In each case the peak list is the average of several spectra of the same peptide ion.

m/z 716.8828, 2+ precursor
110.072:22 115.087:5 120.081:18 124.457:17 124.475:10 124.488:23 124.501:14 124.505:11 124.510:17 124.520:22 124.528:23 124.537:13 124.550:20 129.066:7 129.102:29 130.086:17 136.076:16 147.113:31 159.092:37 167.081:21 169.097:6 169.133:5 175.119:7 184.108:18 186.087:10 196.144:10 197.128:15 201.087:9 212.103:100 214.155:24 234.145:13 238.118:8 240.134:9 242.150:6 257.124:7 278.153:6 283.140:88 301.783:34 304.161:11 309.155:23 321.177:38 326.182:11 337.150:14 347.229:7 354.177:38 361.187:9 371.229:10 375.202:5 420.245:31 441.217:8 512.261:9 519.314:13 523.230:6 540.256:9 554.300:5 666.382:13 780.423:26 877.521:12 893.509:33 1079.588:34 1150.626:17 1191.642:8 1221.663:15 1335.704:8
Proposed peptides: {"PNAAWLNFVVSSK": "almost certain, 99%"}
Modifications: none | Molecular formula: C67H101N17O18 | Calculated monoisotopic mass: 1431.7510 Da | Share of listed intensity explained: 60% | Bond coverage: 12 of 12 | Protein match: Bifunctional (p)ppGpp synthase/hydrolase SpoT (spoT, P0AG24) | Residues: 453-465
Peak assignments: 212.103 b2+; 283.140 b3+; 321.177 y3+; 354.177 b4+; 159.092 imm(W); 1079.588 y9+; 893.509 y8+; 147.113 y1+; 420.245 y4+; 129.102 y1-H2O+; 780.423 y7+; 184.108 a2+; 120.081 imm(F); 1150.626 y10+; 130.086 y1-NH3+; 1221.663 y11+; 337.150 b4-NH3+; 519.314 y5+; 234.145 y2+; 666.382 y6+; 326.182 a4+; 186.087 internal-NA; 512.261 a5+; 361.187 internal-NFV; 540.256 b5+; 1335.704 y12+; 257.124 internal-NAA; 523.230 b5-NH3+; 375.202 internal-LNF

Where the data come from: Source species: Escherichia coli. Peptide fragmentation: HCD.